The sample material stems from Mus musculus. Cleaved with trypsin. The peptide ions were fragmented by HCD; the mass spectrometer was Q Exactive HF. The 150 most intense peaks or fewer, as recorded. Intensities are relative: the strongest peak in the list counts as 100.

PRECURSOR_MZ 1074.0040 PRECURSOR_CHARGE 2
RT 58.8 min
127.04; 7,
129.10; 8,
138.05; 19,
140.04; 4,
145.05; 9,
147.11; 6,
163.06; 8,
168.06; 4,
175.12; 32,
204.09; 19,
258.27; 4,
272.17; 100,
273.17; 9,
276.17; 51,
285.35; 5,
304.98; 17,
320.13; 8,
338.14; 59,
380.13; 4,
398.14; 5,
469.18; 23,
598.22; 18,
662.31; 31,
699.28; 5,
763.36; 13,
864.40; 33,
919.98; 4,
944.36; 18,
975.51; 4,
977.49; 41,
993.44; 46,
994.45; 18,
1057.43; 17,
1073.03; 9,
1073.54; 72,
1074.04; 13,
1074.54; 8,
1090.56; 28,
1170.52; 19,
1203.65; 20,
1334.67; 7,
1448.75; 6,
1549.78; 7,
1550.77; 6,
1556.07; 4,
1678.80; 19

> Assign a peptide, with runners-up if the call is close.
* AEHMETNMLILTTPSSDTR: 99%

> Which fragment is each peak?
175.12 (y1); 276.17 (y2); 662.31 (y6); 763.36 (y7); 864.40 (y8); 977.49 (y9); 1090.56 (y10); 1203.65 (y11); 1448.75 (y13); 1549.78 (y14); 1678.80 (y15); 338.14 (b3); 469.18 (b4); 598.22 (b5); 699.28 (b6); 944.36 (b8); 1057.43 (b9); 1170.52 (b10); 320.13 (b3-H2O); 398.14 (EHM internal); 1550.77 (y14 M+1)

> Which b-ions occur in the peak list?
b3, b4, b5, b6, b8, b9 and b10.